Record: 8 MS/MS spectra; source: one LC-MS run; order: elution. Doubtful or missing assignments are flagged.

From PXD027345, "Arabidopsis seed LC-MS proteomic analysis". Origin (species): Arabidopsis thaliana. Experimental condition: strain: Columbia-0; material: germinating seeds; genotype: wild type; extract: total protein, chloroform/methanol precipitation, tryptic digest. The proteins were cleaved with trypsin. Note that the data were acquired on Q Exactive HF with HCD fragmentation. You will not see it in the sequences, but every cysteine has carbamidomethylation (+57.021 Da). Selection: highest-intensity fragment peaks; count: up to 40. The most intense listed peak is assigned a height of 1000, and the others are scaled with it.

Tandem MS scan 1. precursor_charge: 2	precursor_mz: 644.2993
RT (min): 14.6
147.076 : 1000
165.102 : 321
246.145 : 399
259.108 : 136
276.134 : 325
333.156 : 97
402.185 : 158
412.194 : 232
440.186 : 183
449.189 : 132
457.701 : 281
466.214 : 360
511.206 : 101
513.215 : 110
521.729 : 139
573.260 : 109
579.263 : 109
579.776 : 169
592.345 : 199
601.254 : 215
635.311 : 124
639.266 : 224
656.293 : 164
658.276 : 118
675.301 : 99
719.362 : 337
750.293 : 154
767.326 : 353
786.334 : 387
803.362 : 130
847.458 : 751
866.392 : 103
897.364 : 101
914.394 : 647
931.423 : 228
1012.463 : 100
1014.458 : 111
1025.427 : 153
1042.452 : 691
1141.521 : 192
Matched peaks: 147.076 -> y1 +Q, 246.145 -> y2 +V, 1012.463 -> y9, 276.134 -> b2 +FQ, 333.156 -> b3 +G, 601.254 -> b5 +MH, 658.276 -> b6 +G, 786.334 -> b7 +Q, 914.394 -> b8 +Q, 457.701 -> b8++, 1042.452 -> b9 +Q, 521.729 -> b9++, 1141.521 -> b10 +V, 259.108 -> b2-NH3, 897.364 -> b8-NH3, 449.189 -> b8-NH3++, 1025.427 -> b9-NH3, 513.215 -> b9-NH3++, 573.260 -> a5, 1014.458 -> a9
Peptide: FQGMHGQQQVQ [99%]
Organism: Arabidopsis thaliana | Neutral mass: 1286.584 Da

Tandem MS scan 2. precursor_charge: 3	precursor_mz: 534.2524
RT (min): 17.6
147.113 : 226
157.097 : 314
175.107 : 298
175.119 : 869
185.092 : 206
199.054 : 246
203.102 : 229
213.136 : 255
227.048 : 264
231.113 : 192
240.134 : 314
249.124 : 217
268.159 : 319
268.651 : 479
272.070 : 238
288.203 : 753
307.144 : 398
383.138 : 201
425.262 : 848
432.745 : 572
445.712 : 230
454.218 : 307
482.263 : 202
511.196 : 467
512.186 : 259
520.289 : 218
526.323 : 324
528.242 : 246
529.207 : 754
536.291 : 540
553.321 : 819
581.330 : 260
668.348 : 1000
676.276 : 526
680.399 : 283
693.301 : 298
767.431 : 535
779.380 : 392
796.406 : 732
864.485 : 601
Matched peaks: none
Peptide: not identified
Neutral mass: 1599.735 Da

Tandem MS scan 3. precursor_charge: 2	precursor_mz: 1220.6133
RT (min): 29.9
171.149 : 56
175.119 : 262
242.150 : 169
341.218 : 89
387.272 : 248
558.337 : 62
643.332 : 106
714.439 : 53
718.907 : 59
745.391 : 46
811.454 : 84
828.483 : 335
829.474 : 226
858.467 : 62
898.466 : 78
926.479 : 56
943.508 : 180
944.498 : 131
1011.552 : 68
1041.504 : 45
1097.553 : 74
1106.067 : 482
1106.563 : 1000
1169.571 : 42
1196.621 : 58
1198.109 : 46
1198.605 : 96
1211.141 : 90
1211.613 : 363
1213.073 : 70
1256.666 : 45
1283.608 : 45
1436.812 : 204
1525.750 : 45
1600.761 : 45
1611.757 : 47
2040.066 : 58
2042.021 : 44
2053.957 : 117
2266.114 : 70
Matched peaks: 175.119 -> y1 +R, 387.272 -> y3 +IV, 558.337 -> y5 +GN, 714.439 -> y6 +R, 828.483 -> y7 +N, 943.508 -> y8 +D, 1106.563 -> y19++, 898.466 -> b8, 1011.552 -> b9 +L, 2053.957 -> b18, 2266.114 -> b20 +IV, 811.454 -> y7-NH3, 926.479 -> y8-NH3, 1041.504 -> y9-NH3, 1169.571 -> y10-NH3, 1283.608 -> y11-NH3, 1525.750 -> y13-NH3, 1097.553 -> y19-H2O++, 1211.613 -> precursor-H2O++, 242.150 -> internal LQ
Peptide: IDLQTAQQLQ(deam)NQDDNRGNIVR [75%] or IDLQTAQQLQN(deam)QDDNRGNIVR [10%] or none of these [15%]
Neutral mass: 2439.212 Da

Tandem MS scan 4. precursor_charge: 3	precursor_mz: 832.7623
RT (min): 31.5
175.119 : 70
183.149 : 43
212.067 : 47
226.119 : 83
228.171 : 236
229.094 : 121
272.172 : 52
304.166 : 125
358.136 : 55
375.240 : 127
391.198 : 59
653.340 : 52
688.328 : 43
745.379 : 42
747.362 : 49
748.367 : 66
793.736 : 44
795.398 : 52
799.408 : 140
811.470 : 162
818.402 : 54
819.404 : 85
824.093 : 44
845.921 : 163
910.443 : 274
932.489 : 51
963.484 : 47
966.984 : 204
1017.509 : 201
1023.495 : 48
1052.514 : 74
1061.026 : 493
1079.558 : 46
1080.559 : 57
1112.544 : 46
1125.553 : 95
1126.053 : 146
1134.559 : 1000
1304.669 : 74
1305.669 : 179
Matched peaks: 175.119 -> y1 +R, 272.172 -> y2 +P, 963.484 -> y8, 688.328 -> y12++, 795.398 -> y14++ +TL, 845.921 -> y15++ +T, 910.443 -> y16++ +E, 966.984 -> y17++ +I, 1017.509 -> y18++ +T, 1061.026 -> y19++ +S, 1134.559 -> y20++ +F, 799.408 -> y21+++ +K, 228.171 -> b2 +VK, 375.240 -> b3 +F, 1052.514 -> y19-NH3++, 1125.553 -> y20-H2O++, 1126.053 -> y20-NH3++
Peptide: VKFSTIETTLTHSSPMSYGRPR via the M+1 peak [99%]
Organism: Arabidopsis thaliana | Neutral mass: 2495.265 Da (M+1 peak)

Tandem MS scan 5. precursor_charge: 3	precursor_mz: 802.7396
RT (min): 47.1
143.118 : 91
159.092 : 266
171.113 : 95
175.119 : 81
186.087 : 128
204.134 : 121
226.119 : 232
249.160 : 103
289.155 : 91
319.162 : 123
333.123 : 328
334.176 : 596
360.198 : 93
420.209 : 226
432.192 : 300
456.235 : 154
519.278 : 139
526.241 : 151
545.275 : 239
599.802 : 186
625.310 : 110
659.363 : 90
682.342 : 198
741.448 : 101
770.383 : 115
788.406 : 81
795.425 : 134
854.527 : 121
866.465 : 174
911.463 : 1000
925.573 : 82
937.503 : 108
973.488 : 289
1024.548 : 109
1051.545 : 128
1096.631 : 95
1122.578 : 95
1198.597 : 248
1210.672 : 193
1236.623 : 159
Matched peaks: 204.134 -> y2 +GK, 319.162 -> y3 +N(deam), 420.209 -> y4 +T, 519.278 -> y5 +V, 682.342 -> y6 +Y, 795.425 -> y7 +L, 866.465 -> y8 +A, 937.503 -> y9 +A, 1051.545 -> y10 +N, 1122.578 -> y11 +A, 1236.623 -> y12 +N, 186.087 -> b2 +NA, 333.123 -> b3 +M(ox), 432.192 -> b4 +V, 545.275 -> b5 +L, 770.383 -> b7 +PQ, 226.119 -> internal PQ, 360.198 -> internal M(ox)VL, 526.241 -> internal PQWN, 625.310 -> internal PQWNV, 159.092 -> immonium W
Peptide: NAM(ox)VLPQWNVNANAALYVTN(deam)GK via the M+1 peak [90%]
Organism: Arabidopsis thaliana | Neutral mass: 2405.197 Da (M+1 peak)

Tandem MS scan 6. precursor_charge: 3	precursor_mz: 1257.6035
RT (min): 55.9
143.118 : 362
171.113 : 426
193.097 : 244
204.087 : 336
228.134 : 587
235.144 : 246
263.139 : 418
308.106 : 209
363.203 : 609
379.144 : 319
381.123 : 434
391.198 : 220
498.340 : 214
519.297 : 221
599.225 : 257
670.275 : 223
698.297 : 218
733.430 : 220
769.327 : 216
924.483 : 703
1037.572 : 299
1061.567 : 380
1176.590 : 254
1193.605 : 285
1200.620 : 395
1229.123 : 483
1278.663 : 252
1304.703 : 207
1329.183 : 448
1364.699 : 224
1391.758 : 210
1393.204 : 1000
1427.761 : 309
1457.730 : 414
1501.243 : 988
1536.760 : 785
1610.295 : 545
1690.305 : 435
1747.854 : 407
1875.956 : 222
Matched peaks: 519.297 -> y4, 733.430 -> y6 +TL, 1061.567 -> y9 +AQE, 1176.590 -> y10 +D, 1304.703 -> y11 +K, 1747.854 -> y15, 1875.956 -> y16 +K, 1193.605 -> y20++, 1229.123 -> y21++ +A, 1278.663 -> y22++ +V, 1329.183 -> y23++ +T, 1364.699 -> y24++ +A, 1393.204 -> y25++ +G, 1457.730 -> y26++ +E, 1501.243 -> y27++ +S, 1536.760 -> y28++ +A, 1610.295 -> y29++ +F, 171.113 -> b2 +AV, 228.134 -> b3 +G, 391.198 -> b4 +Y, 698.297 -> b6 +CF, 769.327 -> b7 +A, 1690.305 -> b31++, 143.118 -> a2, 363.203 -> a4, 235.144 -> internal YV-CO, 263.139 -> internal YV, 308.106 -> internal CF, 379.144 -> internal CFA, 381.123 -> internal GYC
Peptide: AVGYCFASEGATVAFTYVKGQEEKDAQETLQMLK via the M+1 peak [99%]
Neutral mass: 3769.789 Da (M+1 peak)

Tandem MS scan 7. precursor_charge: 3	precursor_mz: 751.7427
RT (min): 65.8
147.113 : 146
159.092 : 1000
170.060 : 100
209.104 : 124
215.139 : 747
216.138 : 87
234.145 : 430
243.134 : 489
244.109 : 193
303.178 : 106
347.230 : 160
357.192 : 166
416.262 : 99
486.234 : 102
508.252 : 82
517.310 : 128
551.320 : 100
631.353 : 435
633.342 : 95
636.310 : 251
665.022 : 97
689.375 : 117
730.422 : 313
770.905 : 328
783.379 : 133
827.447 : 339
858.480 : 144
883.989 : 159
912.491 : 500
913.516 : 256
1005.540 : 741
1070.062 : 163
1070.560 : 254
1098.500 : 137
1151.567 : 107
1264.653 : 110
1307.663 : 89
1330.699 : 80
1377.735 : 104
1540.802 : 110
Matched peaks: 147.113 -> y1 +K, 234.145 -> y2 +S, 347.230 -> y3 +L, 551.320 -> y5 +GF, 1151.567 -> y10, 1264.653 -> y11 +L, 1377.735 -> y12 +L, 689.375 -> y12++, 1540.802 -> y13 +Y, 770.905 -> y13++, 827.447 -> y14++ +L, 883.989 -> y15++ +L, 912.491 -> y16++ +G, 1005.540 -> y17++ +W, 1070.062 -> y18++ +E, 243.134 -> b2 +IE, 486.234 -> b4 +WG, 215.139 -> a2, 244.109 -> internal WG, 357.192 -> internal WGL, 159.092 -> immonium W, 1070.560 -> y18++ 13C
Peptide: IEWGLLYLLARDEEGFLSK via the M+1 peak [99%]
Neutral mass: 2252.206 Da (M+1 peak)

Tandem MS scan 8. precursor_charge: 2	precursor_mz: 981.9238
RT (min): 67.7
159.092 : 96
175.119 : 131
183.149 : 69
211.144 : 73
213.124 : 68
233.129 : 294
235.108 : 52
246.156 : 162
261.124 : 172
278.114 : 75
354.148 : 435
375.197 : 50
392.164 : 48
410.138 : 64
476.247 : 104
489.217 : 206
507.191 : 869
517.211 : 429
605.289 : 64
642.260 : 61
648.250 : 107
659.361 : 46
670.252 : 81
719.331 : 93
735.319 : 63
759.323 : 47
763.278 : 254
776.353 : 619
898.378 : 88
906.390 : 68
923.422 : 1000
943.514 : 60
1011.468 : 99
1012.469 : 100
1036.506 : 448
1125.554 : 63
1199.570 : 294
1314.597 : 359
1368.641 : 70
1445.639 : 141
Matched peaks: 175.119 -> y1 +R, 735.319 -> y7, 898.378 -> y8 +Y, 1011.468 -> y9 +L, 410.138 -> b3 +YN(deam)M, 1012.469 -> y9 13C
Peptide: YN(deam)MNAN(deam)EILYCTGGQGR [35%] or YNMN(deam)AN(deam)EILYCTGGQGR [25%] or YN(deam)MN(deam)ANEILYCTGGQGR [10%] or none of these [30%]
Neutral mass: 1961.833 Da